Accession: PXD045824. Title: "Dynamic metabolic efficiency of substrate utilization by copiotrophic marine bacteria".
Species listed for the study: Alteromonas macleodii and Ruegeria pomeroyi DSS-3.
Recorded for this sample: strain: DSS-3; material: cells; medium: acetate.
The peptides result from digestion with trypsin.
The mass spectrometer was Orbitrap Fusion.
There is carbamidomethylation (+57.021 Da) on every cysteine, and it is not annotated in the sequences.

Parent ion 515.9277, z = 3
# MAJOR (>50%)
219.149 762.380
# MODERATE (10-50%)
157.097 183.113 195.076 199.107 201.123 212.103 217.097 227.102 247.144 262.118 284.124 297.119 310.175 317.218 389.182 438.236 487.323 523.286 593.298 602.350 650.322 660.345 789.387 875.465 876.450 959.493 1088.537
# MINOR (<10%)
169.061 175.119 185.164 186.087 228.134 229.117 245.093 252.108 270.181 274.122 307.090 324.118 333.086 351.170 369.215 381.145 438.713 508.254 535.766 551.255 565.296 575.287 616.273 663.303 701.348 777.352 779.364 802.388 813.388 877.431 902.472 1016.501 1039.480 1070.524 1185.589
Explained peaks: a2+ 219.15; y10++ 593.30; y8+ 959.49; b2+ 247.14; y2+ 310.18; y5+ 660.35; y11++ 650.32; y9+ 1088.54; y6+ 789.39; int. PEG 284.12; y4+ 523.29; y10+ 1185.59; y7+ 902.47; y9-H2O++ 535.77; y9-H2O+ 1070.52
Putative IDs:
  VFNPEGLEHNVYK - secure, 99%
Molecular formula: C71H104N18O21; Monoisotopic mass: 1544.7623 Da; Error: -0.7 ppm; Share of listed intensity explained: 37%; Bonds covered: 9 of 12; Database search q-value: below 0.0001; From protein: Uncharacterized protein (SPO1412a, V5UZ14); Protein positions: 145-157; Species: Ruegeria pomeroyi; Observed mass: 1544.761 Da